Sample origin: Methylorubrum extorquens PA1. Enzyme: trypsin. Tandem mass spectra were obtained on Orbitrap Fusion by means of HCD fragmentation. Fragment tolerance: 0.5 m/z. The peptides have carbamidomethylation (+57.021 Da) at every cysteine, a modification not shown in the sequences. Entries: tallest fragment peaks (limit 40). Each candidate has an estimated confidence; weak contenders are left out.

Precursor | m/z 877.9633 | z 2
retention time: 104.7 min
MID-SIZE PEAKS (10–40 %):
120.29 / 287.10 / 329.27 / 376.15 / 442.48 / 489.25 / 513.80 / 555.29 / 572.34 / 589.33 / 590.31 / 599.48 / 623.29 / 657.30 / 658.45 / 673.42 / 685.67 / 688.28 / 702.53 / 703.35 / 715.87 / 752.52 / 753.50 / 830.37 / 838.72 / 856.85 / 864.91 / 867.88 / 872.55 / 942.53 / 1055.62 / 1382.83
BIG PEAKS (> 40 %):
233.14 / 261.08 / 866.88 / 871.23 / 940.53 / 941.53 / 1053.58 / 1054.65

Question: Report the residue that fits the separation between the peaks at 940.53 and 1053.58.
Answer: The observed gap, 113.05, agrees with the residue mass of leucine or isoleucine (L/I), 113.08.

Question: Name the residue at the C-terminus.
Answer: R, arginine.

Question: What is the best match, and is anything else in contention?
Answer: IFLDNVLGMEFSTIR
Probability: 0.99
Other contenders: none in contention

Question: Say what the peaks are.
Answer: 940.53 [y8]; 1053.58 [y9]; 233.14 [a2]; 261.08 [b2]; 941.53 [y8 iso1]; 623.29 [y5]; 752.52 [y6]; 872.55 [b8]; 120.29 [imm. F]; 442.48 [y7^2]; 702.53 [b6]; 489.25 [b4]; 753.50 [y6 iso1]